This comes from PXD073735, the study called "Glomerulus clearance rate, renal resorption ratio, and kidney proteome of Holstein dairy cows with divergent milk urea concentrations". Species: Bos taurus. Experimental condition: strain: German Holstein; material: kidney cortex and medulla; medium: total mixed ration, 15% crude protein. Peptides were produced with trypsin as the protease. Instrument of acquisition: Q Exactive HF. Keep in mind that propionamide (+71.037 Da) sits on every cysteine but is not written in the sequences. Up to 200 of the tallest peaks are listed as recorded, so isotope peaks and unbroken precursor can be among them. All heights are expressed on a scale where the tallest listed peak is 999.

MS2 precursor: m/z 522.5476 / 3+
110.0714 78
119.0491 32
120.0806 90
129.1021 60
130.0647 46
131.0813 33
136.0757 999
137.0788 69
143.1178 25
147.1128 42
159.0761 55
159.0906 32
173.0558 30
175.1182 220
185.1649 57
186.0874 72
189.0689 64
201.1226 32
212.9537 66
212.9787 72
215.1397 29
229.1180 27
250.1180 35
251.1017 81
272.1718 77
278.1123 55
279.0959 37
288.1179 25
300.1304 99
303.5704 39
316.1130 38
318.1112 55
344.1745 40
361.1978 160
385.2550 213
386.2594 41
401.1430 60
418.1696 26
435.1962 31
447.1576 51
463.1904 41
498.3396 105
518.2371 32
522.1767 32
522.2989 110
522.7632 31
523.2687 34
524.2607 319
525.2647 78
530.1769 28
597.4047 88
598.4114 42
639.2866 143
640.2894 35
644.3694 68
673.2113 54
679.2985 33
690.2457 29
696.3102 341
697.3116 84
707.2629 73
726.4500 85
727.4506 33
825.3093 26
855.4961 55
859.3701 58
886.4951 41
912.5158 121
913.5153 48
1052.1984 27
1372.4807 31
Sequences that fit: {"ANNYEDYGDYWR": "99%"}
Elemental formula: C70H88N18O24
Theoretical neutral mass: 1564.6219 Da
Share of listed intensity explained: 55%
Bond coverage: 9 of 11
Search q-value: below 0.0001
Source protein: Angiotensin-converting enzyme 2 (ACE2, Q58DD0)
Protein's organism: Bos taurus
Peak assignments: 136.0757 is Imm-Y | 696.3102 is y5 | 524.2607 is y3 | 175.1182 is y1 | 361.1978 is y2 | 639.2866 is y4 | 300.1304 is b3 | 697.3116 is y5 M+1 | 251.1017 is internal DY-CO | 525.2647 is y3 M+1 | 707.2629 is b6 | 186.0874 is b2 | 137.0788 is Imm-Y M+1 | 859.3701 is y6 | 278.1123 is internal NY | 463.1904 is b4 | 344.1745 is y2-NH3 | 279.0959 is internal DY | 640.2894 is y4 M+1 | 250.1180 is internal NY-CO | 159.0906 is Imm-W | 435.1962 is a4 | 173.0558 is internal GD
Probable co-eluting peptide: MGEEVIPLR/2 at m/z 522.28, with 189.0689 is b2 | 318.1112 is b3 | 385.2550 is y3 | 498.3396 is y4 | 597.4047 is y5 | 726.4500 is y6 | 855.4961 is y7 | 912.5158 is y8